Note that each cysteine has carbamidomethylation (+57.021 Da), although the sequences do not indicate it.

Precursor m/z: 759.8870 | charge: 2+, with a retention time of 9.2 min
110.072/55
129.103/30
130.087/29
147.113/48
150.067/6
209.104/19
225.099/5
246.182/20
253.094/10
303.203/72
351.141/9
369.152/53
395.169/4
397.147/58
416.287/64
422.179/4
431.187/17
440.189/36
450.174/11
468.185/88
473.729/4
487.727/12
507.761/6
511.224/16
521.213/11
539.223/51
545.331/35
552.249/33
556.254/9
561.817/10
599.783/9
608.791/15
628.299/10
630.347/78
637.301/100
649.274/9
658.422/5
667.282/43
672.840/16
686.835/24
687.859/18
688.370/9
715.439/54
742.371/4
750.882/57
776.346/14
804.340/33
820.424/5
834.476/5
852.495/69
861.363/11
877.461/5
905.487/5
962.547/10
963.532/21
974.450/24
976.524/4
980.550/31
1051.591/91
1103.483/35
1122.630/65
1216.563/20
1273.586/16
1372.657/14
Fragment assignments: 147.113 -> y1 +K, 246.182 -> y2 +V, 303.203 -> y3 +G, 416.287 -> y4 +L, 545.331 -> y5 +E, 658.422 -> y6 +I, 715.439 -> y7 +G, 852.495 -> y8 +H, 980.550 -> y9 +Q, 1051.591 -> y10 +A, 1122.630 -> y11 +A, 561.817 -> y11^2+, 630.347 -> y12^2+ +H, 687.859 -> y13^2+ +D, 397.147 -> b4, 468.185 -> b5 +A, 539.223 -> b6 +A, 667.282 -> b7 +Q, 804.340 -> b8 +H, 861.363 -> b9 +G, 431.187 -> b9^2+, 974.450 -> b10 +I, 487.727 -> b10^2+, 1103.483 -> b11 +E, 552.249 -> b11^2+, 1216.563 -> b12 +L, 608.791 -> b12^2+, 1273.586 -> b13 +G, 637.301 -> b13^2+, 1372.657 -> b14 +V, 686.835 -> b14^2+, 129.103 -> y1-18, 130.087 -> y1-17, 834.476 -> y8-18, 962.547 -> y9-18, 963.532 -> y9-17, 450.174 -> b5-18, 521.213 -> b6-18, 649.274 -> b7-18, 422.179 -> b9-18^2+, 599.783 -> b12-18^2+, 628.299 -> b13-18^2+, 369.152 -> a4, 440.189 -> a5, 511.224 -> a6, 776.346 -> a8, 750.882 -> p-18^2+, 209.104 -> int. HA, 225.099 -> int. DH-28, 253.094 -> int. DH, 395.169 -> int. DHAA, 110.072 -> imm. H
Rank 1: GSDHAAQHGIELGVK
Probability: 99%
Modifications: none
Chemical formula: C64H103N21O22
Monoisotopic mass: 1517.7587 Da
Precursor error: +0.5 ppm
Matched intensity: 95%
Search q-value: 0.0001
Measured neutral mass: 1517.759 Da
Order not fixed by the main ion series: G1-S2

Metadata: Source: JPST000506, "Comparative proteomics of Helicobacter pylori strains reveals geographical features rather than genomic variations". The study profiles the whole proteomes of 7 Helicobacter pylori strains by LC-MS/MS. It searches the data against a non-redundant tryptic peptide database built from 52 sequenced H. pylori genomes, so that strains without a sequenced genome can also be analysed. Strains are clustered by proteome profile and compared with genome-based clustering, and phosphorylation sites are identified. Conditions of this sample: organism: Helicobacter pylori. The peptides come from proteins digested with trypsin.